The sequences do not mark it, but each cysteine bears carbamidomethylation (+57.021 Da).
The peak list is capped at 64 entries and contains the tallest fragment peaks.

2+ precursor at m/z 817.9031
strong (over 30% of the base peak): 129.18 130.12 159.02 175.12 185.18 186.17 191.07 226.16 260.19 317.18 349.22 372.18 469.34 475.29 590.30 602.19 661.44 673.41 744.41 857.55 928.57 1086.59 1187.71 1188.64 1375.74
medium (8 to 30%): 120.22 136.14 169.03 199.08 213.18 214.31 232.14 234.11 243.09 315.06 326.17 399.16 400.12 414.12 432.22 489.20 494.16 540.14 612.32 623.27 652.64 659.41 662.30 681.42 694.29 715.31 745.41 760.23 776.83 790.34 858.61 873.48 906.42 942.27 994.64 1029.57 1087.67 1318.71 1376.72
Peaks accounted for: 175.12 -> y1 +R, 602.19 -> y5, 673.41 -> y6 +A, 744.41 -> y7 +A, 857.55 -> y8 +L, 928.57 -> y9 +A, 1029.57 -> y10 +T, 1086.59 -> y11 +G, 1187.71 -> y12 +T, 1318.71 -> y13 +M, 1375.74 -> y14 +G, 260.19 -> b2 +VC, 317.18 -> b3 +G, 243.09 -> b2-NH3, 873.48 -> b9-H2O, 232.14 -> a2, 745.41 -> y7 isotope, 858.61 -> y8 isotope, 1087.67 -> y11 isotope, 1188.64 -> y12 isotope, 1376.72 -> y14 isotope
Call: VCGMTGTALAAGEQLR
Assignment confidence: 0.99
Other possibilities: none
Modifications: only the fixed ones
Mass error: +0.0 ppm
Bond coverage: 11 of 15
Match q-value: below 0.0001
From protein: Protein translocase subunit SecA 2 (secA2, A0QYG9)
Taxon: Mycolicibacterium smegmatis
Order taken from the database: V1-C2, G12-L15

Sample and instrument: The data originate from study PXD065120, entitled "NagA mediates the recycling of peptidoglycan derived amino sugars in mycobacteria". Species of origin: Mycolicibacterium smegmatis. Recorded for this sample: material: whole cells; medium: Middlebrook 7H9; time: mid-exponential phase (OD600 0.8); genotype: wild type. Peptides were generated by digestion with trypsin. Which instrument? Orbitrap Fusion. Expect fragment mass errors of up to 0.5 m/z.